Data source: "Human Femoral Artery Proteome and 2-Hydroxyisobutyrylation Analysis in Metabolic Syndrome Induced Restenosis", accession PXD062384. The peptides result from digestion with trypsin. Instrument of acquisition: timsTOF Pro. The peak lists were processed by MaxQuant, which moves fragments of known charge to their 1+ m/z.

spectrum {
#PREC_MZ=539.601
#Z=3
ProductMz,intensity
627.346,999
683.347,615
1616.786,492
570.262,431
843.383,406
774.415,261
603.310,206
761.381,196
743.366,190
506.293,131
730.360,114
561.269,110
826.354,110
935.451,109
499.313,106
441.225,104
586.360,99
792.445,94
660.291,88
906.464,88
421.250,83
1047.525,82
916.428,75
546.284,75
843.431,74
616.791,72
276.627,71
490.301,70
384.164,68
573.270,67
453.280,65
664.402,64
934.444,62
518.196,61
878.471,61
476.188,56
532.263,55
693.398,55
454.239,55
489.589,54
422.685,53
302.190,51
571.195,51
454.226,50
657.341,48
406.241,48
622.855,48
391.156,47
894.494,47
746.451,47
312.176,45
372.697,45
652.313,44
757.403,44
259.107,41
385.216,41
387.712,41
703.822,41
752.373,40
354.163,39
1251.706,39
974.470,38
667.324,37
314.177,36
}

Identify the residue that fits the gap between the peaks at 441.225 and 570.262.
Here the gap is 129.037, a match for glutamate (E) with its residue mass of 129.043.

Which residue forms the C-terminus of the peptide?
Arginine, R.

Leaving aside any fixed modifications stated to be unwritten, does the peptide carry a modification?
Yes (carbamidomethylation on C7).

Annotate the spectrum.
312.176 y2 +HR
441.225 y3 +E
570.262 y4 +E
683.347 y5 +L
843.383 y6 +C[Carbamidomethyl]
616.791 y9^2 +LEF
385.216 b3 +IRD
627.346 b5 +LE
314.177 b5^2
774.415 b6 +F
387.712 b6^2
934.444 b7 +C[Carbamidomethyl]
1047.525 b8 +L
276.627 y4-H2O^2
826.354 y6-NH3
916.428 b7-H2O
1616.786 p

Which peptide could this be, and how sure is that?
IRDLEFC[Carbamidomethyl]LEEHR, probability 0.99